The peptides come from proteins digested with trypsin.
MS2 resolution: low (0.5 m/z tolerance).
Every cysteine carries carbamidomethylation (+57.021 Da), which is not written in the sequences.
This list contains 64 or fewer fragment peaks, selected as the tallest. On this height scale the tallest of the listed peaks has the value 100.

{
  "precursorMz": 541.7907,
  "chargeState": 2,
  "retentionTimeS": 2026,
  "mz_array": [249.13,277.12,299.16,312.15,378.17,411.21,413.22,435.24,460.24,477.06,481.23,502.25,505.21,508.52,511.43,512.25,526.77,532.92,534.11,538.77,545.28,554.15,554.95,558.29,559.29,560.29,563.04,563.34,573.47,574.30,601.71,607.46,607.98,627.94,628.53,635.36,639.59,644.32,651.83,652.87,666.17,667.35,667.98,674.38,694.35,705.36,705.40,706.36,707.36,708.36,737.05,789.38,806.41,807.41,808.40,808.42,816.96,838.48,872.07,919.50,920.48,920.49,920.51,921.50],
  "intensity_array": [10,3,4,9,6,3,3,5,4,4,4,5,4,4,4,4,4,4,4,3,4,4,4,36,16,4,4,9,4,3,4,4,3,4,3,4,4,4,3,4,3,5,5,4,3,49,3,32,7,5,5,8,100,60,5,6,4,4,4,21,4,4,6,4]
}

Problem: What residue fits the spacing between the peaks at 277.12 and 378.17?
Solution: The separation is 101.05, consistent with threonine (T) at residue mass 101.05.

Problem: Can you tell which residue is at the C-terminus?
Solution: R = arginine.

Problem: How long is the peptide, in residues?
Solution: The peptide is 8 residues long.

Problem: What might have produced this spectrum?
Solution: YLTFFVHR (firm)

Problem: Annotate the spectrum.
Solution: 249.13 -> a2 | 277.12 -> b2 | 312.15 -> y2 | 378.17 -> b3 | 411.21 -> y3 | 558.29 -> y4 | 559.29 -> y4 13C | 705.36 -> y5 | 789.38 -> y6-NH3 | 806.41 -> y6 | 807.41 -> y6 13C | 919.50 -> y7 | 920.48 -> y7 13C